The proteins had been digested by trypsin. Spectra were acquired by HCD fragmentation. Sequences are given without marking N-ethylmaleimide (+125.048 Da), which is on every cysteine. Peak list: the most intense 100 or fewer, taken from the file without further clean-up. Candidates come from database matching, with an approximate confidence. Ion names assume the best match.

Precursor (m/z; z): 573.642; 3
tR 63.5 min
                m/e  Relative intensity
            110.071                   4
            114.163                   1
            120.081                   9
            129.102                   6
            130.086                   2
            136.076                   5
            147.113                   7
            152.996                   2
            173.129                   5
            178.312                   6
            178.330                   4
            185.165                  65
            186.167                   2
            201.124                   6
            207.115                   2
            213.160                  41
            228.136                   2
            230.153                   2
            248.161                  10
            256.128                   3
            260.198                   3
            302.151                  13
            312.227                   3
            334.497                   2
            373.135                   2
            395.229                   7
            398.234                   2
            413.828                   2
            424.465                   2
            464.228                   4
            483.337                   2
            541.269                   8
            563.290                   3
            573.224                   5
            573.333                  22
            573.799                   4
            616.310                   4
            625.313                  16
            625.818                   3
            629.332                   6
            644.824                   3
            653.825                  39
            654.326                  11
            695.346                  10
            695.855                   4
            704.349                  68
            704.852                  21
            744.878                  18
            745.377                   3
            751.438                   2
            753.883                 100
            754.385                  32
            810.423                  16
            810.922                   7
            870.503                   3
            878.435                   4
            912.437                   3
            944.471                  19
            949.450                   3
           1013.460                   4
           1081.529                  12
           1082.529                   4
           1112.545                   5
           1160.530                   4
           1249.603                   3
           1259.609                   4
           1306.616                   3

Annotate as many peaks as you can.
110.071  Imm-H
120.081  Imm-F
129.102  y1-H2O
130.086  y1-NH3
136.076  Imm-Y
147.113  y1
173.129  internal VT-CO
185.165  a2
186.167  a2 13C
201.124  internal VT
213.160  b2
248.161  y2
256.128  internal TGP
312.227  b3
395.229  y3
464.228  y8-NH3++
541.269  y9++
616.310  y11-H2O++
625.313  y11++
625.818  y11++ 13C
629.332  y5
644.824  y12-H2O++
653.825  y12++
654.326  y12++ 13C
695.346  y13-H2O++
695.855  y13-H2O++ 13C
704.349  y13++
704.852  y13++ 13C
744.878  y14-H2O++
745.377  y14-H2O++ 13C
753.883  y14++
754.385  y14++ 13C
810.423  y15++
810.922  y15++ 13C
944.471  y8
1081.529  y9
1082.529  y9 13C

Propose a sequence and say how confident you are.
VLVTGPAHSLDAYFTK [confident, 99%]

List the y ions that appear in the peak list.
y1, y2, y3, y5, y8, y9, y11, y12, y13, y14 and y15.

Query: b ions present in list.
b2 and b3.